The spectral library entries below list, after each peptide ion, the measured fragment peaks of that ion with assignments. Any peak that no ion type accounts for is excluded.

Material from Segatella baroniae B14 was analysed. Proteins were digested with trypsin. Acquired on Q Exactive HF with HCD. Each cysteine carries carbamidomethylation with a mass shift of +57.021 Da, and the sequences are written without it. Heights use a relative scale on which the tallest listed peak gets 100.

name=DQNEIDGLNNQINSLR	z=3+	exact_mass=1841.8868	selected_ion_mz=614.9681
|m/z|Intensität (%)|Zuordnung|
|:---|:---|:---|
|175.1188|19|y1+|
|216.0977|8|a2+|
|226.0818|17|b2-H2O+|
|227.0653|12|b2-NH3+|
|229.0923|6|int NN|
|243.1084|6|int QN|
|244.0922|52|b2+|
|286.1386|7|int IDG|
|288.2026|7|y2+|
|341.1072|6|b3-NH3+|
|356.7079|4|y6-H2O++|
|358.1340|11|b3+|
|375.2343|21|y3+|
|470.1521|9|b4-NH3+|
|471.2678|4|y4-H2O+|
|487.1772|27|b4+|
|489.2771|100|y4+|
|583.2352|5|b5-NH3+|
|585.3368|5|y5-NH3+|
|600.2606|7|b5+|
|602.3613|95|y5+|
|713.3937|12|y6-NH3+|
|730.4195|30|y6+|
|754.2982|4|b7-H2O+|
|772.3092|9|b7+|
|827.4349|10|y7-NH3+|
|844.4625|31|y7+|
|885.3931|4|b8+|
|941.4789|20|y8-NH3+|
|958.5051|26|y8+|
|1111.5883|4|y10-NH3+|
|1128.6135|4|y10+|
|1226.6128|6|y11-NH3+|
|1243.6346|7|y11+|
P(correct): 0.99

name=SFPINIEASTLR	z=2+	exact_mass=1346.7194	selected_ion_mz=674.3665
|m/z|Intensität (%)|Zuordnung|
|:---|:---|:---|
|120.0808|8|imm(F)|
|175.1188|6|y1+|
|183.1490|57|int PI-CO|
|200.1393|6|int IN-CO|
|207.1126|43|a2+|
|211.1439|24|int PI|
|228.1341|6|int IN|
|235.1075|9|b2+|
|271.1756|1|y2-NH3+|
|288.2033|1|y2+|
|325.1865|31|int PIN|
|332.1589|6|b3+|
|357.1772|1|int NIE|
|389.2479|3|y3+|
|438.2703|6|int PINI|
|476.2823|8|y4+|
|542.2631|1|b5-NH3+|
|547.3191|24|y5+|
|548.8039|6|y10-NH3++|
|557.3162|33|y10++|
|630.8487|2|y11++|
|658.3549|2|y6-H2O+|
|676.3616|53|y6+|
|789.4461|30|y7+|
|885.4795|2|y8-H2O+|
|886.4641|7|y8-NH3+|
|903.4883|100|y8+|
|1016.5732|24|y9+|
|1096.6029|1|y10-NH3+|
|1113.6248|41|y10+|
P(correct): 0.99

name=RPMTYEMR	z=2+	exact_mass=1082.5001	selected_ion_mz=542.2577
|m/z|Intensität (%)|Zuordnung|
|:---|:---|:---|
|84.0450|3|imm(E-H2O)|
|102.0553|4|imm(E)|
|104.0534|13|imm(M)|
|112.0874|16|imm(R-NH3)|
|136.0759|5|imm(Y)|
|157.1087|27|y1-H2O+|
|158.0927|15|y1-NH3+|
|175.1193|41|y1+|
|201.1054|4|int PM-CO|
|229.1004|3|int PM|
|237.1360|4|b2-NH3+|
|254.1610|2|b2+|
|289.1332|13|y2-NH3+|
|306.1596|100|y2+|
|455.2025|3|b7++|
|464.2077|8|y7++|
|486.2497|13|b4+|
|533.2531|26|prec-H2O++|
|533.7455|79|prec-NH3++|
|598.2656|3|y4+|
|621.3155|4|a5+|
|632.2841|2|b5-NH3+|
|649.3135|9|b5+|
|699.3135|9|y5+|
|750.3611|19|a6+|
|760.3425|5|b6-H2O+|
|761.3309|13|b6-NH3+|
|778.3563|60|b6+|
|830.3555|8|y6+|
|881.4041|7|a7+|
|909.3995|9|b7+|
|927.4081|42|y7+|
P(correct): 0.99

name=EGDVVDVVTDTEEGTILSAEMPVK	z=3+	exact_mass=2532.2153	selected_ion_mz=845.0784
|m/z|Intensität (%)|Zuordnung|
|:---|:---|:---|
|187.1078|8|int DV-CO|
|197.1283|6|int PV|
|201.1238|5|int VT|
|215.1031|7|int DV|
|217.0815|4|int TD|
|284.0881|13|b3-H2O+|
|288.1192|6|int EGT|
|302.0983|16|b3+|
|314.1716|11|int DVV|
|343.2341|60|y3+|
|373.1712|13|a4+|
|383.1542|17|b4-H2O+|
|401.1638|17|b4+|
|413.2410|6|int VVDV|
|472.2405|6|a5+|
|474.2747|29|y4+|
|482.2246|13|b5-H2O+|
|500.2367|13|b5+|
|597.2498|17|b6-H2O+|
|603.3179|15|y5+|
|615.2625|21|b6+|
|674.3553|31|y6+|
|686.3353|5|a7+|
|696.3203|12|b7-H2O+|
|714.3303|32|b7+|
|761.3867|86|y7+|
|795.3918|6|b8-H2O+|
|813.3987|23|b8+|
|856.4674|4|y8-H2O+|
|874.4707|100|y8+|
|914.4433|9|b9+|
|987.5569|22|y9+|
|1088.6052|9|y10+|
|1127.6122|9|y11-H2O+|
|1130.5179|5|b11+|
|1145.6262|25|y11+|
|1241.5587|4|b12-H2O+|
|1256.6593|8|y12-H2O+|
|1274.6686|13|y12+|
|1385.6957|4|y13-H2O+|
|1528.6653|12|b15-H2O+|
|1702.8168|4|y16-H2O+|
P(correct): 0.99

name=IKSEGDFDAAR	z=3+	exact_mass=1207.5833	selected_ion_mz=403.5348
|m/z|Intensität (%)|Zuordnung|
|:---|:---|:---|
|84.0813|26|imm(K-NH3)|
|86.0969|42|imm(L/I)|
|88.0398|7|imm(D)|
|112.0872|2|imm(R-NH3)|
|115.0868|3|int AA-CO|
|120.0810|100|imm(F)|
|143.0814|2|int AA|
|158.0924|8|y1-NH3+|
|159.0765|4|int EG-CO|
|175.1190|30|y1+|
|187.0713|5|int EG|
|189.0868|5|int SE-CO|
|216.1346|2|int KS|
|217.0800|7|int SE|
|229.1295|7|y2-NH3+|
|235.1074|6|int DF-CO|
|242.1861|8|b2+|
|246.1559|23|y2+|
|258.1086|2|int DAA|
|263.1023|5|int DF|
|274.1047|2|int SEG|
|290.1487|2|y5++|
|300.1667|4|y3-NH3+|
|315.6582|2|b6++|
|317.1928|68|y3+|
|389.1305|7|int SEGD|
|414.2094|6|y4-H2O+|
|415.1937|4|y4-NH3+|
|432.2199|66|y4+|
|539.2524|2|y10-H2O++|
|548.2578|3|y10++|
|561.2800|2|y5-H2O+|
|579.2886|13|y5+|
|612.3004|3|b6-H2O+|
|630.3093|14|b6+|
|694.3159|2|y6+|
|751.3354|4|y7+|
|967.4118|4|y9+|
P(correct): 0.99

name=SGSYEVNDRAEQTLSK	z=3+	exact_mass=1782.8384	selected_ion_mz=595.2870
|m/z|Intensität (%)|Zuordnung|
|:---|:---|:---|
|129.1023|33|y1-H2O+|
|130.0865|17|y1-NH3+|
|136.0757|63|imm(Y)|
|145.0608|34|b2+|
|147.1128|25|y1+|
|214.0821|7|b3-H2O+|
|216.1340|12|y2-H2O+|
|223.1075|44|int SY-CO|
|230.1133|11|int QT|
|232.0927|16|b3+|
|234.1448|45|y2+|
|251.1022|10|int SY|
|258.1085|7|int EQ|
|293.1113|11|int YE|
|347.2288|10|y3+|
|448.2786|9|y4+|
|466.7636|10|y8++|
|581.2968|26|y10++|
|630.8307|72|y11++|
|686.3468|28|y12-H2O++|
|695.3519|100|y12++|
|776.8836|54|y13++|
|811.3928|7|y14-H2O++|
|820.4001|36|y14++|
|848.9107|20|y15++|
P(correct): 0.99